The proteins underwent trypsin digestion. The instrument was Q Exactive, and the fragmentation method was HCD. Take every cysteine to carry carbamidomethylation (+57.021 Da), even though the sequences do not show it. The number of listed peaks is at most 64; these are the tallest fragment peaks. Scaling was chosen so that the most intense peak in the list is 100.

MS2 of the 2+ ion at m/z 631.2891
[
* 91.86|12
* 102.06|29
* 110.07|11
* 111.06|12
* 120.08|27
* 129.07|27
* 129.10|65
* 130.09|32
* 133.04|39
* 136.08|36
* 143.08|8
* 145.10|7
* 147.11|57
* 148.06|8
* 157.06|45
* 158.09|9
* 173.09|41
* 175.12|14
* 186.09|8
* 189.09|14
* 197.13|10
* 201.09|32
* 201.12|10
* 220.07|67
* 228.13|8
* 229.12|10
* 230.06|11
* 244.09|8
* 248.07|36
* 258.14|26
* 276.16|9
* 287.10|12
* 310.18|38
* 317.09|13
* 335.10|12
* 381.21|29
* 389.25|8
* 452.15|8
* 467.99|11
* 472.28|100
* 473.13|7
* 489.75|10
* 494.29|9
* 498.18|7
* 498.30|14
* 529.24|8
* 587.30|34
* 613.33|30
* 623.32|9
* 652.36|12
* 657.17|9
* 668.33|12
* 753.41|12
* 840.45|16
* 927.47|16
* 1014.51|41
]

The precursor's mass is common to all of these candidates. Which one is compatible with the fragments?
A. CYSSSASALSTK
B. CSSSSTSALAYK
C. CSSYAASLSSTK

Option B: CSSSSTSALAYK. Matched b and y fragment ions: 1 for A, 11 for B and 5 for C.

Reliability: 0.99
Explained peaks: 129.10 y1-H2O, 130.09 y1-NH3, 133.04 a1, 136.08 immonium Y, 147.11 y1, 220.07 a2, 230.06 b2-H2O, 248.07 b2, 310.18 y2, 317.09 b3-H2O, 335.10 b3, 381.21 y3, 494.29 y4, 652.36 y6, 753.41 y7, 840.45 y8, 927.47 y9, 1014.51 y10